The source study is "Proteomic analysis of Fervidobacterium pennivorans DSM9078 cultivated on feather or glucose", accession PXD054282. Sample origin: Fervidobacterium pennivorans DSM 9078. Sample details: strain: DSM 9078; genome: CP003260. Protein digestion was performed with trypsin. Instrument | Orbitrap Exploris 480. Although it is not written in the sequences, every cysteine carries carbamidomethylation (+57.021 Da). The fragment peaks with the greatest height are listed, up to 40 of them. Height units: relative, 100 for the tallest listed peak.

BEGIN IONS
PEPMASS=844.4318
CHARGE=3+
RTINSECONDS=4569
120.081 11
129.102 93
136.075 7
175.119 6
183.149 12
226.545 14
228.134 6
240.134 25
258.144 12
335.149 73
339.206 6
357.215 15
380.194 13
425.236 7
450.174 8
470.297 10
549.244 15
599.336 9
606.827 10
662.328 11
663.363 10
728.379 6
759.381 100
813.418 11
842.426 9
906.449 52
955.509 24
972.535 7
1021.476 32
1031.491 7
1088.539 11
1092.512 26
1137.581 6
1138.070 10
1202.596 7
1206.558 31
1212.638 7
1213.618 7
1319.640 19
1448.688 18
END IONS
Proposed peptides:
- KEVIEENLKELNADFPIVDCR: firm, 99%
Molecular formula: C110H179N29O37S; Calculated monoisotopic mass: 2530.2737 Da; Precursor mass error: -0.1 ppm; Intensity explained: 78%; Cleavages seen: 19 of 20; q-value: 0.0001; Protein: Phosphotransacetylase (Ferpe_2063, H9UF16); Protein positions: 49-69; Neutral mass: 2530.274 Da
Peak identities:
759.381,y6
335.149,y2
906.449,y7
1021.476,y8
1206.558,y10
1092.512,y9
240.134,b2-H2O
955.509,b8
1319.640,y11
1448.688,y12
357.215,b3
549.244,y4
380.194,y6++
258.144,b2
662.328,y5
120.081,immonium F
813.418,b14++
606.827,b10++
470.297,b4
663.363,b11++
842.426,b7
599.336,b5
450.174,y3
1031.491,y17++
1212.638,b10
425.236,int PIVD
339.206,b3-H2O
228.134,int NL
728.379,b6
1137.581,y19++
175.119,y1